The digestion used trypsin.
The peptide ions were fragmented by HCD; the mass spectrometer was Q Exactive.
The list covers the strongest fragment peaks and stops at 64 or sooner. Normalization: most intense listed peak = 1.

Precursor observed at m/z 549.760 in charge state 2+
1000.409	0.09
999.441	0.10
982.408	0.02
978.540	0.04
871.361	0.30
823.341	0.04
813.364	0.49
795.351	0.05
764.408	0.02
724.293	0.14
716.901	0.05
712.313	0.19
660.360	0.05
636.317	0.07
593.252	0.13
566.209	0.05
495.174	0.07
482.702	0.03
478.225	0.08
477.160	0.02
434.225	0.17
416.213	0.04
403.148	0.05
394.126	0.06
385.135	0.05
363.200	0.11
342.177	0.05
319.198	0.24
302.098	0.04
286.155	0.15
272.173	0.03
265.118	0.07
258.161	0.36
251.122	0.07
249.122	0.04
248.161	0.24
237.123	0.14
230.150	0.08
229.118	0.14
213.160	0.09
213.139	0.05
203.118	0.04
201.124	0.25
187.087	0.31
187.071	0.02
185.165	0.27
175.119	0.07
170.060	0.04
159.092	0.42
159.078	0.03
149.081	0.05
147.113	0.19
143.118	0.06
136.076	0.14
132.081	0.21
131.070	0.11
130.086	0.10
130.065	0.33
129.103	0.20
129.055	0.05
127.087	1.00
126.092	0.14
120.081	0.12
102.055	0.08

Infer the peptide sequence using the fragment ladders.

Neutral precursor mass: 1097.505 Da, from m/z 549.760 at charge 2+.

y ladder, read from the C-terminal end, beginning with water plus a proton (19.018):
y1 147.113: +128.095 = K
y2 248.161: +101.048 = T
y3 319.198: +71.037 = A
y4 434.225: +115.027 = D
y6 712.313: +278.088 = a gap that fits D + Y, or M + M(+15.99) (order open)
y7 813.364: +101.051 = T
y8 999.441: +186.077 = W
Remaining mass between the last y ion and MH+: 99.07 = V

Sequence with mass gaps: VWT[gap 278.088]DATK.

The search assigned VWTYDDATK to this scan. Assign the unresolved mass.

278.088: YD, 278.090 by calculation
The peptide's calculated mass is 1097.503 Da.

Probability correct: 99%
Annotation:
- y(7), 813.364
- imm(W), 159.092
- a(2), 258.161
- y(3), 319.198
- y(2), 248.161
- y(1)-H2O, 129.103
- y(6), 712.313
- y(1), 147.113
- y(4), 434.225
- b(2), 286.155
- imm(Y), 136.076
- y(1)-NH3, 130.086
- y(8), 999.441
- y(2)-H2O, 230.150
- internal TYDD, 495.174
- internal YDD, 394.126
- y(7)-H2O, 795.351
- internal DDAT, 403.148
- y(4)-H2O, 416.213
- internal DDA, 302.098
- y(8)-NH3, 982.408